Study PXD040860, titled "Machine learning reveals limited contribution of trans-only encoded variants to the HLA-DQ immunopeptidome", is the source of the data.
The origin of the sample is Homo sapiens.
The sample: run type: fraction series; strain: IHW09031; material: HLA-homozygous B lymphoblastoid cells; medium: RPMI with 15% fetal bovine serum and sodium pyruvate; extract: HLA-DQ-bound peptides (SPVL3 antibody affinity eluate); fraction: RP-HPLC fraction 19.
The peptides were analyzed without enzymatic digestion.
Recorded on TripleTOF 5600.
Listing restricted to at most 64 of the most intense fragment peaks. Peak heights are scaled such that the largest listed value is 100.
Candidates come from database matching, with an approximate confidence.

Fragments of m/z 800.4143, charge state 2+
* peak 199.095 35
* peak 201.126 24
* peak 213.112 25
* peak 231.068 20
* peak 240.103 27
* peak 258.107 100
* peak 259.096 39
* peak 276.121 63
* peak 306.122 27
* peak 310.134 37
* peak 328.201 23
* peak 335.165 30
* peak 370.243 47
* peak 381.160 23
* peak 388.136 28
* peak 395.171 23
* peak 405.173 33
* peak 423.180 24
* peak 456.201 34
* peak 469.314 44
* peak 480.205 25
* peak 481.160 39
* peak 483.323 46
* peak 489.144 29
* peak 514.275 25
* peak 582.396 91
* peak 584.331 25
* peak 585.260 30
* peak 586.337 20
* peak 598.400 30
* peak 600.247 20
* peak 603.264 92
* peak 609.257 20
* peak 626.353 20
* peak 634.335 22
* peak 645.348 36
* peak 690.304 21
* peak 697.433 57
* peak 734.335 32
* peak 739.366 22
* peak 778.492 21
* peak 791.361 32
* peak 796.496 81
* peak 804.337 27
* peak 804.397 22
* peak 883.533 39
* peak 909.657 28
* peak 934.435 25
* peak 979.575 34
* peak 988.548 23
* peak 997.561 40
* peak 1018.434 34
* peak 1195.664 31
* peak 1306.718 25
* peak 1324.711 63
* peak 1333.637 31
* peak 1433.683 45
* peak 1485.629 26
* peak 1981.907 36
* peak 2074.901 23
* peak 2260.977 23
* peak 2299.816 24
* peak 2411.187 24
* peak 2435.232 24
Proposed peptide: AGKILVDVSNPTEQE
ID confidence: 0.99
Other contenders: -
Modified residues: none
Chemical formula: C68H114N18O26
Calculated monoisotopic mass: 1598.8152 Da
Explained intensity: 47%
Bonds covered: 9 of 14
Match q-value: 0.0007
Taxon: Homo sapiens
Neutral mass: 1598.814 Da
Order not fixed by the main ion series: A1-I4, P11-T12, Q14-E15
Assignments:
276.121: y2
405.173: y3
603.264: y5
804.337: y7
1018.434: y9
370.243: b4
483.323: b5
582.396: b6
697.433: b7
796.496: b8
883.533: b9
997.561: b10
1195.664: b12
1324.711: b13
258.107: y2-H2O
259.096: y2-NH3
388.136: y3-NH3
585.260: y5-H2O
778.492: b8-H2O
979.575: b10-H2O
1306.718: b13-H2O